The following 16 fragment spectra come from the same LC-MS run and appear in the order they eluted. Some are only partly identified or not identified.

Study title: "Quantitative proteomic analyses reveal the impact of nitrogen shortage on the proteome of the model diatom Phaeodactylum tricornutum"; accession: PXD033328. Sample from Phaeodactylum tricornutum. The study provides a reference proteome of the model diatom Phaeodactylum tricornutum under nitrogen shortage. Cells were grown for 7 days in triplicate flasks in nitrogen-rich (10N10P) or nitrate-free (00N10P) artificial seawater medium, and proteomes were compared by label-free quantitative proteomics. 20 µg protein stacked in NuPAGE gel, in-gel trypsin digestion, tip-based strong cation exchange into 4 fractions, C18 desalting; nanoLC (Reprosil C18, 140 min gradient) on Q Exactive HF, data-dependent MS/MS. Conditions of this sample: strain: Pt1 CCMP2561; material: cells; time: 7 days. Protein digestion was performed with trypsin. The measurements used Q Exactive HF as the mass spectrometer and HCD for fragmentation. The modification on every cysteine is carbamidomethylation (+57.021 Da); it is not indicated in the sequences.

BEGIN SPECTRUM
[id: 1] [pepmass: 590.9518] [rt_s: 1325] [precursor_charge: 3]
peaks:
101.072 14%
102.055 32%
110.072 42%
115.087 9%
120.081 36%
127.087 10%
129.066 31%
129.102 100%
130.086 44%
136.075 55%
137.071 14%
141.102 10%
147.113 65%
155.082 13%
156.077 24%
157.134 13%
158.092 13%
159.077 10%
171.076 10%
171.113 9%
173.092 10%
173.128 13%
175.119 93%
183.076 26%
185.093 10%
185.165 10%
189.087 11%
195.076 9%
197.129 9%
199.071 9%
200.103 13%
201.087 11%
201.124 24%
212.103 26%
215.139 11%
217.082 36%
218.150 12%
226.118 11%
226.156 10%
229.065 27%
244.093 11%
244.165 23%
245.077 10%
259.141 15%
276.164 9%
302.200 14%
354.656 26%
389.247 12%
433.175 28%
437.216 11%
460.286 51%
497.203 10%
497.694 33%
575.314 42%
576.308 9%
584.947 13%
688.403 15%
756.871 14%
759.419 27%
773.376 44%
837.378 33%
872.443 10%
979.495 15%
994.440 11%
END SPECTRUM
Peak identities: y1 175.12 | y2 276.16 | y3 389.25 | y4 460.29 | y5 575.31 | y6 688.40 | y13^2+ 756.87 | y1-NH3 158.09 | y2-NH3 259.14 | b7-NH3^2+ 433.18 | b8-H2O^2+ 497.20 | b8-NH3^2+ 497.69 | a1 101.07 | precursor-NH3^3+ 584.95 | immonium E 102.06 | immonium H 110.07
Rank 1: QESDRHEEALDAITR at M+1
Chance of being right: 99%
Not ruled out: n/a
Calculated monoisotopic mass: 1768.8340 Da

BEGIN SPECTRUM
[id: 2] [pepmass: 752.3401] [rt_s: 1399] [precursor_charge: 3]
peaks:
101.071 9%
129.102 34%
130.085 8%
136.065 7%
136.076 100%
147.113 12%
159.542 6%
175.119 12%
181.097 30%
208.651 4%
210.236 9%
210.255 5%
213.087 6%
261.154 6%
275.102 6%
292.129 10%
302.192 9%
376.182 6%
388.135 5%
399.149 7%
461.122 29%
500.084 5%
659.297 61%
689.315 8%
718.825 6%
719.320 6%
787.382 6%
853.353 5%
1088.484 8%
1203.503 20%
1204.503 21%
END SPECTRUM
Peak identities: y1 147.11 | y3 261.15 | y4 376.18 | y7 659.30 | y8 787.38 | y11 1088.48 | y12 1203.50 | b2 292.13 | y1-H2O 129.10 | y1-NH3 130.09 | b2-NH3 275.10 | internal-PGED 399.15 | immonium Q 101.07 | immonium Y 136.08 | y12 iso1 1204.50
Rank 1: YQGEM(+15.99)QALLN(+0.98)GEDKPGEDGGK at M+2
Chance of being right: 90%
Not ruled out: n/a
Calculated monoisotopic mass: 2251.9903 Da

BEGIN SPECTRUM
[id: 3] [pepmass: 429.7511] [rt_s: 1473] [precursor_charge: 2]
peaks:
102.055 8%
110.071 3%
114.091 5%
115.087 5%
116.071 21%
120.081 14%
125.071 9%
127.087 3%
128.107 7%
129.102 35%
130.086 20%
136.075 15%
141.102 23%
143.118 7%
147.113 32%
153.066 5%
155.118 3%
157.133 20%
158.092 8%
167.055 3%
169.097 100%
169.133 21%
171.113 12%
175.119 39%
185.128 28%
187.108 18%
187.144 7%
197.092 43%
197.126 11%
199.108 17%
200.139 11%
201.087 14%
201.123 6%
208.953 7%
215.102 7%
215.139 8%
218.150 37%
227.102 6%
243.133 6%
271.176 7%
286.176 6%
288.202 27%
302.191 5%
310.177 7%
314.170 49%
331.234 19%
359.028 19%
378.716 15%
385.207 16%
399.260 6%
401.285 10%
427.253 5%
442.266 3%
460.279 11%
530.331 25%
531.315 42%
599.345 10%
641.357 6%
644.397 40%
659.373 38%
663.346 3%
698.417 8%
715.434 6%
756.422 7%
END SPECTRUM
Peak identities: y1 147.11 | y2 218.15 | y3 331.23 | y4 460.28 | y5 531.32 | y6 644.40 | y7 715.43 | b2 215.10 | y1-H2O 129.10 | y1-NH3 130.09 | y2-H2O 200.14 | y2-NH3 201.12 | y4-H2O 442.27 | b2-H2O 197.09 | b3-H2O 310.18 | a1 116.07 | a2 187.11 | internal-LAE 314.17 | internal-ALAE 385.21 | internal-LAEI 427.25 | immonium E 102.06
Rank 1: (+42.01)-TALAEIAK
Chance of being right: 90%
Not ruled out: n/a
Calculated monoisotopic mass: 857.4858 Da

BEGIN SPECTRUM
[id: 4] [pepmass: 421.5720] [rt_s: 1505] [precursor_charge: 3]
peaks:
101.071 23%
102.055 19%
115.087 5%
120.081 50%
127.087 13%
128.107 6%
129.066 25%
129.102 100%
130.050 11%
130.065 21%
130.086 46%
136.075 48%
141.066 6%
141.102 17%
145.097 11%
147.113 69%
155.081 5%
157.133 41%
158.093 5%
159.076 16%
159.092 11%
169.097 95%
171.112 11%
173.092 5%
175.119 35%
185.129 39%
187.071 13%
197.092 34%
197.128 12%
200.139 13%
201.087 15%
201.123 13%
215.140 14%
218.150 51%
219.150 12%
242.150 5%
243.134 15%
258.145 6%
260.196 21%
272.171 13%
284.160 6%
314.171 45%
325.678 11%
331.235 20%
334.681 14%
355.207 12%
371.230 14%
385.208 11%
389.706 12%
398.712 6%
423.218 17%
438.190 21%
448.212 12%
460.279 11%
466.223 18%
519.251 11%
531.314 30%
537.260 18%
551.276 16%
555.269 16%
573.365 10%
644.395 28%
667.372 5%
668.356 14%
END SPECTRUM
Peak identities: y1 147.11 | y2 260.20 | y5 573.37 | y1-H2O 129.10 | y1-NH3 130.09 | y3-H2O 371.23 | immonium E 102.06
Rank 1: KISSSADALEIK at M+1
Chance of being right: 65%
Not ruled out: n/a

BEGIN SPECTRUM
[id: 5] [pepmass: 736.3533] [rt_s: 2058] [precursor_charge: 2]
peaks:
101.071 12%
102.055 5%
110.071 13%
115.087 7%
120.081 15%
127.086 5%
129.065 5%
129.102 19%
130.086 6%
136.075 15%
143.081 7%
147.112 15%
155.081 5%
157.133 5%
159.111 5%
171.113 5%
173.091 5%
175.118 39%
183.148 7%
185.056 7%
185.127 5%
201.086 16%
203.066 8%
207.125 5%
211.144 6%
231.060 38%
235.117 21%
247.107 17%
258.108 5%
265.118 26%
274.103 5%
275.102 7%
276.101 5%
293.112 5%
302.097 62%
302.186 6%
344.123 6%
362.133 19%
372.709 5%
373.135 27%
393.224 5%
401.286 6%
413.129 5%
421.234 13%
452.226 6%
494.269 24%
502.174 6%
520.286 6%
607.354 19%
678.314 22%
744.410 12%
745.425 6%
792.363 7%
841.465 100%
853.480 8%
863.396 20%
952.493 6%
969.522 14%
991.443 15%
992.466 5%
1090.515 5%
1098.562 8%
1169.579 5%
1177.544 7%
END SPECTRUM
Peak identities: y1 175.12 | y3 393.22 | y4 494.27 | y5 607.35 | y6 744.41 | y6^2+ 372.71 | y7 841.47 | y7^2+ 421.23 | y8 969.52 | y9 1098.56 | b2 231.06 | b3 302.10 | b4 373.14 | b5 502.17 | y8-NH3 952.49 | a2 203.07 | a3 274.10 | internal-AA-CO 115.09 | internal-AA 143.08 | internal-TA-H2O 155.08 | internal-TA 173.09 | internal-AE 201.09 | internal-PH-CO 207.13 | internal-PH 235.12 | internal-EQ 258.11 | internal-PHLTA 520.29 | immonium Q 101.07 | immonium E 102.06 | immonium H 110.07 | immonium F 120.08
Rank 1: DDAAEQPHLTAFR at M+1
Chance of being right: 99%
Not ruled out: n/a
Calculated monoisotopic mass: 1469.6899 Da

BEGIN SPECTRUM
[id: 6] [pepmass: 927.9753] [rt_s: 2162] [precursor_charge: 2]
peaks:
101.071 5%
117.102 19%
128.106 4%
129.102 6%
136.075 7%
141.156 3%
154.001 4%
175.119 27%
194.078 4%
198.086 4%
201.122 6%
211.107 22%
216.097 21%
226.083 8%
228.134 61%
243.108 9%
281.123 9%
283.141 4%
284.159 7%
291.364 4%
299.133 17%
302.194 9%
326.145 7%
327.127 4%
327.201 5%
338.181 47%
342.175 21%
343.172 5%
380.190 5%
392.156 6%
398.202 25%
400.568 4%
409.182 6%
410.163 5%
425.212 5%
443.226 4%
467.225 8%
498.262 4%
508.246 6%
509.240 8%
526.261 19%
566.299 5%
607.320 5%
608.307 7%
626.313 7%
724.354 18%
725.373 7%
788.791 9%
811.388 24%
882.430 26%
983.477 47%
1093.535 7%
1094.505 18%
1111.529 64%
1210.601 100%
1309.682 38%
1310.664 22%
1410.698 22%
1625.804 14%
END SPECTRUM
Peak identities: y1 175.12 | y2 338.18 | y3 467.23 | y4 566.30 | y6 724.35 | y7 811.39 | y8 882.43 | y9 983.48 | y10 1111.53 | y11 1210.60 | y12 1309.68 | y13 1410.70 | y15 1625.80 | b2 228.13 | b3 342.18 | b4 443.23 | y10-H2O 1093.54 | y10-NH3 1094.51 | b2-NH3 211.11 | b4-H2O 425.21 | b5-H2O 526.26 | b6-NH3 626.31 | b7-NH3 725.37 | internal-NT-H2O 198.09 | internal-TV 201.12 | internal-NT 216.10 | internal-QN 243.11 | internal-VVQ 327.20 | immonium Q 101.07 | immonium Y 136.08
Rank 1: VQNTTVVQTASGTVEYR at M+2
Chance of being right: 99%
Not ruled out: n/a
Calculated monoisotopic mass: 1851.9327 Da

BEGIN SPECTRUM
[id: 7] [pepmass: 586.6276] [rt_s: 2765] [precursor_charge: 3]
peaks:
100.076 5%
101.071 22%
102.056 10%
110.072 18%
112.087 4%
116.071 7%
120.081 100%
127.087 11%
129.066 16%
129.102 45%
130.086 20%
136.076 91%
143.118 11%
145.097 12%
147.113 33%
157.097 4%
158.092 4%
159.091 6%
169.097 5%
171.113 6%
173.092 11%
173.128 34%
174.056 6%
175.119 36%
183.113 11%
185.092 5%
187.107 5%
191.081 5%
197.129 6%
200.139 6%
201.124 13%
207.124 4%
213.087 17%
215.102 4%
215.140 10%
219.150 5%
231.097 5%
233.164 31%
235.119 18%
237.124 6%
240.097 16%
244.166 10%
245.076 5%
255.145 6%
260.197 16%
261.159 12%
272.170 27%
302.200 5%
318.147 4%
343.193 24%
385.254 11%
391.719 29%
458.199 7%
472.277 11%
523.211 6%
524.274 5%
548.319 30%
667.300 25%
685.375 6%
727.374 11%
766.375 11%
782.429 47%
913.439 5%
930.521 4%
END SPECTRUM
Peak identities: y1 175.12 | y2 272.17 | y3 385.25 | y4 548.32 | y5 685.38 | y5^2+ 343.19 | y6 782.43 | y6^2+ 391.72 | b2 261.16 | y1-NH3 158.09 | y2-NH3 255.15 | a2 233.16 | internal-DP-CO 185.09 | internal-VD-CO 187.11 | internal-PH-CO 207.12 | internal-DP 213.09 | internal-VD 215.10 | internal-PH 235.12 | internal-DE 245.08 | immonium Q 101.07 | immonium E 102.06 | immonium H 110.07 | immonium R-NH3 112.09 | immonium F 120.08 | immonium Y 136.08
Rank 1: FLQQVDEDPHYIPR at M+1
Chance of being right: 99%
Not ruled out: n/a
Calculated monoisotopic mass: 1755.8580 Da

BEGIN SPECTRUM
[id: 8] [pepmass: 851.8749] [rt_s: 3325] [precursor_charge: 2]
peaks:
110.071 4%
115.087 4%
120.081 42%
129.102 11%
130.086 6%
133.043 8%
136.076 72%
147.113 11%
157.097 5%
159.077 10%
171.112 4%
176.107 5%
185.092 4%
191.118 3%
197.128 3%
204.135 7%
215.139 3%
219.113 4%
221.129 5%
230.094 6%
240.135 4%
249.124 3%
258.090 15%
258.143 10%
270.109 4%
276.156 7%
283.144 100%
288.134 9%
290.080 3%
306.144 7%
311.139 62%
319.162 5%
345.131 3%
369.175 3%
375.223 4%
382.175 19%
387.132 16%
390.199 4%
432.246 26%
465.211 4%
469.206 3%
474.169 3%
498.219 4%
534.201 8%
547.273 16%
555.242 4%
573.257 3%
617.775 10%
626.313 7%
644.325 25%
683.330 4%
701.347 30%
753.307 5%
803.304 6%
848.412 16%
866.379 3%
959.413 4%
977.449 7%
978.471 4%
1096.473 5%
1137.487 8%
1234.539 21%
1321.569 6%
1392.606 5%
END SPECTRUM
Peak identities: y1 147.11 | y2 276.16 | y3 375.22 | y4 432.25 | y5 547.27 | y6 644.33 | y7 701.35 | y8 848.41 | y9 977.45 | y10 1137.49 | y11 1234.54 | y11^2+ 617.78 | y12 1321.57 | y13 1392.61 | b2 311.14 | b3 382.18 | b4 469.21 | y1-H2O 129.10 | y1-NH3 130.09 | y2-H2O 258.14 | y6-H2O 626.31 | y7-H2O 683.33 | a2 283.14 | internal-GV 157.10 | internal-AS 159.08 | internal-SP 185.09 | internal-FA-CO 191.12 | internal-FA 219.11 | internal-PC-CO 230.09 | internal-PC 258.09 | internal-GPN(+0.98) 270.11 | internal-FAS-H2O 288.13 | internal-CE 290.08 | internal-FAS 306.14 | internal-PN(+0.98)GV 369.18 | internal-PCE 387.13 | internal-PN(+0.98)GVE 498.22 | internal-PCEF 534.20 | immonium F 120.08 | immonium C(cam) 133.04 | immonium Y 136.08
Rank 1: YFASPCEFGPN(+0.98)GVEK
Chance of being right: 99%
Not ruled out: n/a
Calculated monoisotopic mass: 1701.7345 Da

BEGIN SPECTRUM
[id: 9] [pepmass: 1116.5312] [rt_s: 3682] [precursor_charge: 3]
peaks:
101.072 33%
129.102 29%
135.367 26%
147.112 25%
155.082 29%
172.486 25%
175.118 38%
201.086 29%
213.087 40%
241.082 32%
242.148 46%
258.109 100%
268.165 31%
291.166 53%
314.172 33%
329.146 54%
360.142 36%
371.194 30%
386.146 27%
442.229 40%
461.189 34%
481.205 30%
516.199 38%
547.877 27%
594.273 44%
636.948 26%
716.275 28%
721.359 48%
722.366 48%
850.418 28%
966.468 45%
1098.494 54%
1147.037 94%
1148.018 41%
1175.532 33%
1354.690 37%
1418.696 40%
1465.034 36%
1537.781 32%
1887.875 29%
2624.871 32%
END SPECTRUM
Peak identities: y1 147.11 | y3 291.17 | y6 594.27 | y10 966.47 | y21^2+ 1098.49 | y22^2+ 1147.04 | y23^2+ 1175.53 | y1-H2O 129.10 | b28-NH3^2+ 1418.70 | internal-QEA 329.15 | internal-LQE 371.19 | internal-LQEA 442.23 | immonium Q 101.07
Rank 1: ILQEAPDGATGPPPDGYEVTAHYTGTLTSDGSK at M+2
Chance of being right: 60%
Not ruled out: n/a

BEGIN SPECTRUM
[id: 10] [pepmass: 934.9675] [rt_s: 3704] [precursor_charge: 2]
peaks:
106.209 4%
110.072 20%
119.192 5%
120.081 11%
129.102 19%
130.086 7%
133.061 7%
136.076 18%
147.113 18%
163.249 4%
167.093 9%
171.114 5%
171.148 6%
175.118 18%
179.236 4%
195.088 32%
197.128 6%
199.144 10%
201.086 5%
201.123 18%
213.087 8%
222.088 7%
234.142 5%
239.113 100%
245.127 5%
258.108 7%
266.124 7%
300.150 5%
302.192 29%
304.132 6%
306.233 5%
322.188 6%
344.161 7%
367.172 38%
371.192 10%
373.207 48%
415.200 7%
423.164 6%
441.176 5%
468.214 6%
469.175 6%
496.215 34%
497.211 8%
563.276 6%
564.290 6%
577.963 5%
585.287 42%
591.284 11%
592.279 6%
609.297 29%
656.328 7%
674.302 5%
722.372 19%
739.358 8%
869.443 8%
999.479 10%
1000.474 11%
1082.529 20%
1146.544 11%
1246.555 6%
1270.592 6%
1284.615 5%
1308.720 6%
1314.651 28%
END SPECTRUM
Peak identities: y1 147.11 | y3 373.21 | y5 585.29 | y6 656.33 | y9 999.48 | y10 1146.54 | b2 239.11 | b3 367.17 | b4 496.22 | b5 609.30 | b7 869.44 | y1-H2O 129.10 | y1-NH3 130.09 | y12-CH4SO 1308.72 | b5-H2O 591.28 | b13-H2O^2+ 739.36 | internal-PV 197.13 | internal-PD 213.09 | internal-FP 245.13 | internal-QE 258.11 | internal-HQ 266.12 | internal-PVM(+15.99) 344.16 | internal-QEL 371.19 | internal-PVM(+15.99)A 415.20 | immonium H 110.07 | immonium F 120.08 | y9 iso1 1000.47
Rank 1: THQELIFPVM(+15.99)APDPEK at M+1
Chance of being right: 99%
Not ruled out: n/a
Calculated monoisotopic mass: 1866.9186 Da

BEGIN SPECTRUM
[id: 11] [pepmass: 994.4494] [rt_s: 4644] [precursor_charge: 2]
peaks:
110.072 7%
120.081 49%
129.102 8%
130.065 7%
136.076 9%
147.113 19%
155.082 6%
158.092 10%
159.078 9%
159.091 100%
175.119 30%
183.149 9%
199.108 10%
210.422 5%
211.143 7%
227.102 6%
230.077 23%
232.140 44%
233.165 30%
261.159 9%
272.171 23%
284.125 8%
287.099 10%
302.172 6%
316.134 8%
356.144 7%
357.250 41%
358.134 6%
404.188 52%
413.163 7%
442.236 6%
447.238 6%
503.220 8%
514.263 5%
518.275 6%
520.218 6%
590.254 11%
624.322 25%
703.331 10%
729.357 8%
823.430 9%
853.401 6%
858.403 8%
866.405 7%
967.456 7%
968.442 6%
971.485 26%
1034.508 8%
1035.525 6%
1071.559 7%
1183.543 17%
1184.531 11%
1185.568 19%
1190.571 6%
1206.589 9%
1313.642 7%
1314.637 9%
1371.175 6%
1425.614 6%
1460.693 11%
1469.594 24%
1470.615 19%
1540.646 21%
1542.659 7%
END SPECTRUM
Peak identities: y1 175.12 | y2 232.14 | y4 404.19 | y6 590.25 | y7 703.33 | y8 866.41 | y9 967.46 | y14 1469.59 | y15 1540.65 | b2 261.16 | b3 447.24 | b4 518.28 | y1-NH3 158.09 | a2 233.17 | internal-ND 230.08 | internal-GND 287.10 | internal-AGND 358.13 | immonium F 120.08 | immonium Y 136.08 | immonium W 159.09
Rank 1: FLWAGNDSETYLADGDGR at M+1
Chance of being right: 99%
Not ruled out: n/a
Calculated monoisotopic mass: 1985.8755 Da

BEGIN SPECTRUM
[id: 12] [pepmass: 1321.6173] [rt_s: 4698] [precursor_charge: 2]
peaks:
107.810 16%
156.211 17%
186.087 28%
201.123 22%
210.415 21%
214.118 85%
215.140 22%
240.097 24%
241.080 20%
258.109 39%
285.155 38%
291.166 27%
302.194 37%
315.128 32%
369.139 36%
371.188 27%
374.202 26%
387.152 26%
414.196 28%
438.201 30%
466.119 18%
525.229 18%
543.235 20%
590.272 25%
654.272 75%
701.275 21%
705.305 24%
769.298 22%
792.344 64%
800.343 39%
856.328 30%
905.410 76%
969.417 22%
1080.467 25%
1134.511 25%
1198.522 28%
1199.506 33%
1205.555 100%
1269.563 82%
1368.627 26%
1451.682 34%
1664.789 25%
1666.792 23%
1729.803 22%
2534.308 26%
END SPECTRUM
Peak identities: y3 291.17 | y4 438.20 | y6 654.27 | y7 769.30 | y8 856.33 | y9 969.42 | y11 1198.52 | y12 1269.56 | y13 1368.63 | b2 214.12 | b3 285.16 | b4 414.20 | b5 543.24 | b7 800.34 | y4-CH4SO 374.20 | y6-CH4SO 590.27 | y7-CH4SO 705.31 | y23-H2O^2+ 1205.56 | b5-H2O 525.23 | internal-NA 186.09 | internal-LS 201.12 | internal-EQ-H2O 240.10 | internal-EQ 258.11 | internal-NAE 315.13 | internal-EEQ-H2O 369.14 | internal-QEI 371.19 | internal-EEQ 387.15
Rank 1: VNAEEQEIGGVFVATQLSDTDM(+15.99)GSK at M+1
Chance of being right: 99%
Not ruled out: n/a
Calculated monoisotopic mass: 2640.2225 Da

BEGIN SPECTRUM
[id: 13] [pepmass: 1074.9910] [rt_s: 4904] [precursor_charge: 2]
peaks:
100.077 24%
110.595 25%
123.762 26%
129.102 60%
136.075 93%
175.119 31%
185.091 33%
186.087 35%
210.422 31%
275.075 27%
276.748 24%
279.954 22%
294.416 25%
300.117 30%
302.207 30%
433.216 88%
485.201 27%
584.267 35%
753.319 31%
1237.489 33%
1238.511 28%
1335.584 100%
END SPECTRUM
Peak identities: y1 175.12 | y5 433.22 | y13 1335.58 | b3 300.12 | b5 485.20 | b6 584.27 | a2 185.09 | internal-GQ 186.09
Rank 1: DPSGQVDIGEWLSTNDGSGGR at M+2
Chance of being right: 85%
Not ruled out: n/a
Calculated monoisotopic mass: 2145.9563 Da

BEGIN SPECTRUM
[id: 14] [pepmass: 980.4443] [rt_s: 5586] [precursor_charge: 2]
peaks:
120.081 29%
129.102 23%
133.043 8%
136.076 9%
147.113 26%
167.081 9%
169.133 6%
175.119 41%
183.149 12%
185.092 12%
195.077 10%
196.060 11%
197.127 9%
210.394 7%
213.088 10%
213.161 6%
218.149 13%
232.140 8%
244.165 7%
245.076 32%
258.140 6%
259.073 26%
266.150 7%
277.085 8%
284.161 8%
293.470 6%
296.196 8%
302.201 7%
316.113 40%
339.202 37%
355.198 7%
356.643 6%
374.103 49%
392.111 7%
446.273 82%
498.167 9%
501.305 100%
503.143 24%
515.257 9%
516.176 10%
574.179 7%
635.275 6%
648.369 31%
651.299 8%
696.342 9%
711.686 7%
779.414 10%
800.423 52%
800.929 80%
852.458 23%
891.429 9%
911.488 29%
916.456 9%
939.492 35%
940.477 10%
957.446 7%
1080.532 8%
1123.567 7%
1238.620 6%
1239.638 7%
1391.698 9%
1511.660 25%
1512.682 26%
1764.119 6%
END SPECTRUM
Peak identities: y1 147.11 | y2 218.15 | y5 501.31 | y6 648.37 | y8 852.46 | y9 939.49 | b2 277.09 | b3 392.11 | y1-H2O 129.10 | b2-CH4SO 213.09 | b2-H2O 259.07 | b3-H2O 374.10 | b4-H2O 503.14 | b5-H2O 574.18 | internal-PSV-H2O 266.15 | internal-PSV 284.16 | internal-DEA 316.11 | internal-PSVA 355.20 | immonium F 120.08
Rank 1: EM(+15.99)DEAEDAISGFFPSVAK at M+1
Chance of being right: 99%
Not ruled out: n/a
Calculated monoisotopic mass: 1957.8615 Da

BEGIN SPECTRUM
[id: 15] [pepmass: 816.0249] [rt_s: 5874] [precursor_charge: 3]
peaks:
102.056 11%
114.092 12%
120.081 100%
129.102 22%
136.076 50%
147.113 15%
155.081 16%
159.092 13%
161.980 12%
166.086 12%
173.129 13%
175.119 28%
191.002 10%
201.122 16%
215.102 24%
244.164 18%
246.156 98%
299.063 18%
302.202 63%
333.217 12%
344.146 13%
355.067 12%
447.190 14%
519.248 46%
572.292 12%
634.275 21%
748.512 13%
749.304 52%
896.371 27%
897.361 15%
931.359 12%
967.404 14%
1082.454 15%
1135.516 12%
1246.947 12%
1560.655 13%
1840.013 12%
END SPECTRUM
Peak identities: y1 175.12 | y2 246.16 | y5 519.25 | y6 634.28 | y7 749.30 | y8 896.37 | y9 967.40 | b2 155.08 | internal-DV 215.10 | internal-DVE 344.15 | immonium E 102.06 | immonium F 120.08 | immonium Y 136.08
Rank 1: GPYPAYDVGVDVEDAFDDSADAR at M+2
Chance of being right: 90%
Not ruled out: n/a
Calculated monoisotopic mass: 2443.0452 Da

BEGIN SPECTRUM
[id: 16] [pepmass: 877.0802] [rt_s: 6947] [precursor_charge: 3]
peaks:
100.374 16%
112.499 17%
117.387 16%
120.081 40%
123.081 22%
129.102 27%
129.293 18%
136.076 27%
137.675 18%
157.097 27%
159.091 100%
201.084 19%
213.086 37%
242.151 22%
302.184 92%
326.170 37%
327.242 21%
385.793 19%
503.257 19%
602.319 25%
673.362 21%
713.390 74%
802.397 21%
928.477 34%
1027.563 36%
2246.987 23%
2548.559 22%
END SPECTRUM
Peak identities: y4 503.26 | y6 713.39 | y8 928.48 | y9 1027.56 | b2 157.10 | a2 129.10 | immonium F 120.08 | immonium Y 136.08 | immonium W 159.09
Rank 1: GVAECPFEFYNTWVTNPLEAQR at M+1
Chance of being right: 60%
Not ruled out: n/a